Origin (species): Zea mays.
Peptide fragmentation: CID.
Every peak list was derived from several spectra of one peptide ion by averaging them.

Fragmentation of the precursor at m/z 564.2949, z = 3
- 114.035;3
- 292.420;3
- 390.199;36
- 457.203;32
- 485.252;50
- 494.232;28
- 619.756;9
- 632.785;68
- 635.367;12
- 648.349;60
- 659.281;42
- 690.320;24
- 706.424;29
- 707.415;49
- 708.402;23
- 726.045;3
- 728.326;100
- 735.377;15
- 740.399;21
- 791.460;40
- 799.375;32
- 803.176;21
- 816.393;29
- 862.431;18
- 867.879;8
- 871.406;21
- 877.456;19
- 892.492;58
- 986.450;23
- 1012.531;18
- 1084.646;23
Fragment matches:
- y(5), 635.367
- y(6) +A, 706.424
- y(7) +W, 892.492
- b(4), 494.232
- b(6) +YA, 728.326
- b(7) +A, 799.375
Best match: HIQDYAAWAISFLR
Assignment confidence: probable, 90%
Also possible: -
Modified residues: none | Calculated mass: 1689.8627 Da | Stretches of unproven order: H1-D4, Y5-A6, I10-R14